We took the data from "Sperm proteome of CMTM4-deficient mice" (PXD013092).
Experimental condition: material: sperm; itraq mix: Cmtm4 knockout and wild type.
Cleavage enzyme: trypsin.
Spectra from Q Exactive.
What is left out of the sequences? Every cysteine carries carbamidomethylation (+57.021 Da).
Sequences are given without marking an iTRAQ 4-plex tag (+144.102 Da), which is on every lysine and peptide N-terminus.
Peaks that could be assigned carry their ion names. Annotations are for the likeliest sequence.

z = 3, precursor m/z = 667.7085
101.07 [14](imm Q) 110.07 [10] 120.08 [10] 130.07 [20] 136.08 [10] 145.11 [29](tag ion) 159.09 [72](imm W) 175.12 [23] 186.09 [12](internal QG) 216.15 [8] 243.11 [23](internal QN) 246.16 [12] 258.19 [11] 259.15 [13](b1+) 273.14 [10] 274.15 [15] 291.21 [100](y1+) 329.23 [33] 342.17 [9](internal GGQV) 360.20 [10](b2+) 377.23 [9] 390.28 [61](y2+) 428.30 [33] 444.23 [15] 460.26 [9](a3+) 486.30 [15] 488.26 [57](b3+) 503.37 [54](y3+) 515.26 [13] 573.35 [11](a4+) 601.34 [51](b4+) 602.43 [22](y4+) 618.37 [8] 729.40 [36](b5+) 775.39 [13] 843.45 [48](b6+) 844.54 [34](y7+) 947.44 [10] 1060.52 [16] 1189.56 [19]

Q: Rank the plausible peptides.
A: NTQLQNWQGGQVLVK
Probability correct: 0.99

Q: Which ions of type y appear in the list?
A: y1, y2, y3, y4 and y7.

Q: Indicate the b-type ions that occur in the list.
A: b1, b2, b3, b4, b5 and b6.

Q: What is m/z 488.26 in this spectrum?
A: m/z 488.26 is labelled b3+, which refers to the first 3 residues (NTQ), charge 1+.